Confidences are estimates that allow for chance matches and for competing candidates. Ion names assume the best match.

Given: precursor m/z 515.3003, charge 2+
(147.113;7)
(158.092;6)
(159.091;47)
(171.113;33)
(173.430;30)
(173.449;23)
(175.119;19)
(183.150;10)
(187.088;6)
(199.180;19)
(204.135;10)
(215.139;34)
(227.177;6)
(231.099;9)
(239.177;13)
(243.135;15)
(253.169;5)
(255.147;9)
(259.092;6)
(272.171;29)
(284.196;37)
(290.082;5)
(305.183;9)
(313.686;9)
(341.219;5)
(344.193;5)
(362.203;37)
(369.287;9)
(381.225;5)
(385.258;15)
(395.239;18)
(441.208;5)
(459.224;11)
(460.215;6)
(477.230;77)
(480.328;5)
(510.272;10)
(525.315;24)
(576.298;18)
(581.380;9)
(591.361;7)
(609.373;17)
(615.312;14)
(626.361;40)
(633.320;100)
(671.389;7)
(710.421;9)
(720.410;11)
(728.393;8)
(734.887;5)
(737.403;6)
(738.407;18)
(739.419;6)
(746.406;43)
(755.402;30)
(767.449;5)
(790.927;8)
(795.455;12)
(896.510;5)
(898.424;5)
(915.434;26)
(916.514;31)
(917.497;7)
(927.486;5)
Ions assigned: {"y1": 147.11, "y2": 204.14, "y3": 305.18, "y4": 362.20, "y5": 477.23, "y6": 576.30, "y7": 633.32, "y8": 746.41, "y10": 916.51, "b2": 171.11, "b3": 284.20, "y4-H2O": 344.19, "y5-H2O": 459.22, "y7-H2O": 615.31, "y8-H2O": 728.39, "internal II-CO": 199.18, "internal II": 227.18, "internal GIIG": 341.22}
ID: IGIIGVN[Deamidated]GTGK
Est. probability: 98%
Modified residues: deamidation on N7
Monoisotopic mass: 1028.5866 Da
Precursor mass error: -0.5 ppm
Matched intensity: 44%
Backbone bonds with an ion: 10 of 10

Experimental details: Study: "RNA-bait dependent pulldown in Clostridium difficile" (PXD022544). The sample is from Clostridioides difficile 630. Sample details: strain: 630; material: cell lysate; extract: RNA-bait pull-down eluate (streptavidin beads). Digestion protease: trypsin. For these measurements the instrument was Orbitrap Fusion and fragmentation was done by HCD.